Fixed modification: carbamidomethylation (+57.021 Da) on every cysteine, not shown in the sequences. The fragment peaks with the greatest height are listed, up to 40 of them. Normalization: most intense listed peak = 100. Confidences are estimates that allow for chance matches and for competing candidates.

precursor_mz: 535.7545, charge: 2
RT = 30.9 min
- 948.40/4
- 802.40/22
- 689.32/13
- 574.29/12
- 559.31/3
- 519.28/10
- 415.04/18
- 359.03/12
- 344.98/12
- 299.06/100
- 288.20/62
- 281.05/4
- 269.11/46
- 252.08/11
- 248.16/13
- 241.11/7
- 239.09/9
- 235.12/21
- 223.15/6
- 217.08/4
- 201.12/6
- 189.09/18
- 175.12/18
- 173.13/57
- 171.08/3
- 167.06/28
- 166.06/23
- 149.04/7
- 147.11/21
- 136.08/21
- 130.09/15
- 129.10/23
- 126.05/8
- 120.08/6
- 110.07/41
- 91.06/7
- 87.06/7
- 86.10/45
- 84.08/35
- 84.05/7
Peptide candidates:
- MHIDNGDIR (prob. 0.99)
Chemical formula: C43H71N15O15S | Calculated mass: 1069.4975 Da | Matched intensity: 35% | Backbone bonds with an ion: 5 of 8 | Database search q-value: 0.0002 | Measured neutral mass: 1069.494 Da | Residues the ladder does not order: M1-H2, N5-D7
Assigned peaks:
L/I immonium	86.10
N immonium	87.06
H immonium	110.07
y1	175.12
a2	241.11
b2	269.11
y2	288.20
y5	574.29
y6	689.32
y7	802.40

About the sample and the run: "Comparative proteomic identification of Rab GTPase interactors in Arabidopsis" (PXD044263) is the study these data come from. The sample under study is from Arabidopsis thaliana. Sample conditions: strain: Col-0; material: roots; treatment: naphthyl acetic acid; dose: 5 µM; time: 3 days after treatment (17 days growth); medium: 0.3x Murashige and Skoog, 1% sucrose, liquid; extract: anti-GFP co-immunoprecipitation of crosslinked microsomes. Protein cleavage by trypsin. Acquisition instrument: Q Exactive.